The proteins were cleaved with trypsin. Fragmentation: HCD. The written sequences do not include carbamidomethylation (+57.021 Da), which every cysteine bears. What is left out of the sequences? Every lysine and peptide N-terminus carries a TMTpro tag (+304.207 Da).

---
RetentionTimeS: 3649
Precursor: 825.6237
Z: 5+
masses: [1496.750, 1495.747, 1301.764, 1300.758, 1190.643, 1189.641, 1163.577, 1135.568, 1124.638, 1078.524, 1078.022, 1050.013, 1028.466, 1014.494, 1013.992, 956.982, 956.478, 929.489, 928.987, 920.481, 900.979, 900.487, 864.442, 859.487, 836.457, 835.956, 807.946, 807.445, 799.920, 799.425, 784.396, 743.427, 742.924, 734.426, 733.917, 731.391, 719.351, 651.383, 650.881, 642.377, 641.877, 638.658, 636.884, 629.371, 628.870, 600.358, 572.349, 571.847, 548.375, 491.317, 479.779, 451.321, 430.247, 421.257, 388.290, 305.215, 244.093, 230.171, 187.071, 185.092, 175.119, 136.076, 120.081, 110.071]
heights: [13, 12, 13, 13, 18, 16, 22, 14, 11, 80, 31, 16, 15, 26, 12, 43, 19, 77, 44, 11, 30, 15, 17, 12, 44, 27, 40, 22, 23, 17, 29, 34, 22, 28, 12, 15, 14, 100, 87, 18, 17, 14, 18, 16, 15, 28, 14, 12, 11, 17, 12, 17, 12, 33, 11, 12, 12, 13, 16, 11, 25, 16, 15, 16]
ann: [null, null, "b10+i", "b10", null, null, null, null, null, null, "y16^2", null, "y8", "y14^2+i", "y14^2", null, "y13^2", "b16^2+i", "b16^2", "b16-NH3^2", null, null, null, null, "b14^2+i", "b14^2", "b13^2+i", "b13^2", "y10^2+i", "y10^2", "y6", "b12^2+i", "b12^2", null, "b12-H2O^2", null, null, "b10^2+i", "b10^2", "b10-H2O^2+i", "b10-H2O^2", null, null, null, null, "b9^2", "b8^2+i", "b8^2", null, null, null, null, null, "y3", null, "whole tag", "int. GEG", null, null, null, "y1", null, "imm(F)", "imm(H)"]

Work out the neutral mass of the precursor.
4123.082 Da, calculated as (m/z − 1.00728) × 5.

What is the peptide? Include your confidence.
GIREPVSVGTPSEGEGLGADGQEHKEDTFDVFR
P(correct): 99%

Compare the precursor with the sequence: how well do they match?
Calc. m/z 825.6221, error +1.9 ppm.